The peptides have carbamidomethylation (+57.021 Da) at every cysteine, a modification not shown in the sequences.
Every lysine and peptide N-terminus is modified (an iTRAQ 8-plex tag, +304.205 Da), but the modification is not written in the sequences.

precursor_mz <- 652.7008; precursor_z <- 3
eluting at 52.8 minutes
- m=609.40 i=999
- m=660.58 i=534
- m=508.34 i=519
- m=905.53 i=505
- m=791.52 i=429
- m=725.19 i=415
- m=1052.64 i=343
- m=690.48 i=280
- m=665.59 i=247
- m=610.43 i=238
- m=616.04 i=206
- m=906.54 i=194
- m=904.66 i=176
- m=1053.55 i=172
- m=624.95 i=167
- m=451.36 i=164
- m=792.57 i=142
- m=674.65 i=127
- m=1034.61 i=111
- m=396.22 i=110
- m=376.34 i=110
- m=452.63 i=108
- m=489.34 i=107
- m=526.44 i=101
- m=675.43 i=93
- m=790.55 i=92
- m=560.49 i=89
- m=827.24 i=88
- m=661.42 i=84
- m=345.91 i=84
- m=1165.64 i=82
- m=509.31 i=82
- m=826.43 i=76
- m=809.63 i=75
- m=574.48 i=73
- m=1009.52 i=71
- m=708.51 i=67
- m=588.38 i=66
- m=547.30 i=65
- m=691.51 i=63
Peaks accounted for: y1 (451.36), y2 (508.34), y3 (609.40), y4 (708.51), y5 (791.52), y6 (904.66), y7^2 (526.44), b1 (376.34), b2 (489.34), b3 (560.49), b5 (790.55), b6 (905.53), b7 (1052.64), b8 (1165.64), b9^2 (624.95), b10^2 (674.65), b11^2 (725.19), b8-H2O^2 (574.48), b9-H2O^2 (616.04), b10-H2O^2 (665.59), y7-NH3 or b7-H2O (1034.61), y2 iso1 (509.31), y3 iso1 (610.43), y5 iso1 (792.57), b6 iso1 (906.54), b7 iso1 (1053.55)
Call: ALADDDFLT[Dehydrated]VTGK
Probability: 90%
Calculated mass: 1955.0825 Da
Mass error: -1.0 ppm
Bonds covered: 11 of 12
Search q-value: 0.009
Protein: DNA replication licensing factor MCM4 (Mcm4, A6JSR9)

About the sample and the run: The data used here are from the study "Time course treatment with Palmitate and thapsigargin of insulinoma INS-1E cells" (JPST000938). Taxonomy: Rattus rattus. Sample conditions: material: INS-1E insulinoma cells; strain: INS-1E. The protein sample was treated with trypsin for digestion. Note that the data were acquired on LTQ Orbitrap Velos with CID fragmentation. Expect fragment mass errors of up to 0.5 m/z.